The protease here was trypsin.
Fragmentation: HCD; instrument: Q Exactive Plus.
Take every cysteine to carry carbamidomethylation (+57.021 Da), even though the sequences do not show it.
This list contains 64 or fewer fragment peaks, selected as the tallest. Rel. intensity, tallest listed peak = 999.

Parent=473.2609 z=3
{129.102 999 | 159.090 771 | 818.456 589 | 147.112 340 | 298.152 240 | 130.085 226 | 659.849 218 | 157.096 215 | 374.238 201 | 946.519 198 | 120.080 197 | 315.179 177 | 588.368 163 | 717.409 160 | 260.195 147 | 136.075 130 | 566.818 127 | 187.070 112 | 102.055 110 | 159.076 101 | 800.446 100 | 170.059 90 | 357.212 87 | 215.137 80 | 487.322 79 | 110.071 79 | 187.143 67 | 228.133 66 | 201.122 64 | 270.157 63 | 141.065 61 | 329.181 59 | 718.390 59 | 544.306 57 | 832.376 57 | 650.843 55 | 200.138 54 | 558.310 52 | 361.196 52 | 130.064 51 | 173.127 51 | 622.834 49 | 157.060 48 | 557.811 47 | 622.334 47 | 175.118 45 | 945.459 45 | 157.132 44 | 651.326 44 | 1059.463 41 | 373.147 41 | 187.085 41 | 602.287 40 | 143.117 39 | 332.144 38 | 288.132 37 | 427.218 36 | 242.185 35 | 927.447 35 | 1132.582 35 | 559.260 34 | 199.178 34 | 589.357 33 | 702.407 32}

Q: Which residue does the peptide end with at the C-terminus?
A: Lysine, K.

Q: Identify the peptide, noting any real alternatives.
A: VGEWKTETINLK (prob. 99%)

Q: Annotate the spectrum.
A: 129.102 = a2+; 159.090 = imm W; 818.456 = y7+; 147.112 = y1+; 130.085 = y1-NH3+; 659.849 = y11++; 157.096 = b2+; 374.238 = y3+; 315.179 = WK internal; 588.368 = y5+; 717.409 = y6+; 260.195 = y2+; 566.818 = y9++; 187.070 = GE internal; 102.055 = imm E; 159.076 = GE-CO internal; 800.446 = y7-H2O+; 357.212 = y3-NH3+; 215.137 = TI internal; 487.322 = y4+; 187.143 = TI-CO internal; 228.133 = IN internal; 329.181 = TIN internal; 650.843 = y11-H2O++; 200.138 = IN-CO internal; 558.310 = y9-NH3++; 622.834 = y10-H2O++ isotope; 557.811 = y9-H2O++; 622.334 = y10-H2O++; 373.147 = GEW internal; 332.144 = TET internal; 242.185 = y2-H2O+